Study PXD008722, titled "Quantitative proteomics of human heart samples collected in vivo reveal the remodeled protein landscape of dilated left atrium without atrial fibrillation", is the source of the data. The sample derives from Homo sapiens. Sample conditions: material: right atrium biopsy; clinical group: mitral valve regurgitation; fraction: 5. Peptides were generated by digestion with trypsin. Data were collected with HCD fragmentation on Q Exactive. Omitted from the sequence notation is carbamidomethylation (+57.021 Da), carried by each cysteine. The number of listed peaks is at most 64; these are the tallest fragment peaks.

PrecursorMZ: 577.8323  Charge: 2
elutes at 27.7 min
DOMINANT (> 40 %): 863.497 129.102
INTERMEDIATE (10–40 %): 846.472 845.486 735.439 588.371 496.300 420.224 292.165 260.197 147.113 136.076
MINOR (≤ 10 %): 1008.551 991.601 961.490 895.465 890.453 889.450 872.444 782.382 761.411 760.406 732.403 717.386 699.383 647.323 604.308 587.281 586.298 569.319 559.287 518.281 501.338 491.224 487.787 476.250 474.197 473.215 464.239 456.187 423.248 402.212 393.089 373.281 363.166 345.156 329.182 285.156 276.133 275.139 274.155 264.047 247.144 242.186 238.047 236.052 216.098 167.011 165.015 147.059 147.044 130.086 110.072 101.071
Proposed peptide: YKQFSQILK, secure, 99%
Modified residues: none
Elemental formula: C55H87N13O14
Calculated mass: 1153.6495 Da
Mass error: +0.4 ppm
Intensity explained: 79%
Measured neutral mass: 1153.650 Da
Order not fixed by the main ion series: none
Fragment assignments:
mz,ion
129.102,y1-H2O
863.497,y7
735.439,y6
846.472,y7-NH3
292.165,b2
136.076,immonium Y
496.300,y8++
147.113,y1
260.197,y2
588.371,y5
420.224,b3
845.486,y7-H2O
130.086,y1-NH3
275.139,b2-NH3
363.166,int QFS
476.250,int FSQI
216.098,int SQ
373.281,y3
895.465,b7
491.224,int QFSQ
101.071,immonium Q
782.382,b6
329.182,int SQI
487.787,y8-NH3++
991.601,y8
345.156,int QFS-H2O
501.338,y4
274.155,b2-H2O
423.248,y7-H2O++
242.186,y2-H2O
1008.551,b8
402.212,b3-H2O
276.133,int QF
569.319,precursor-NH3++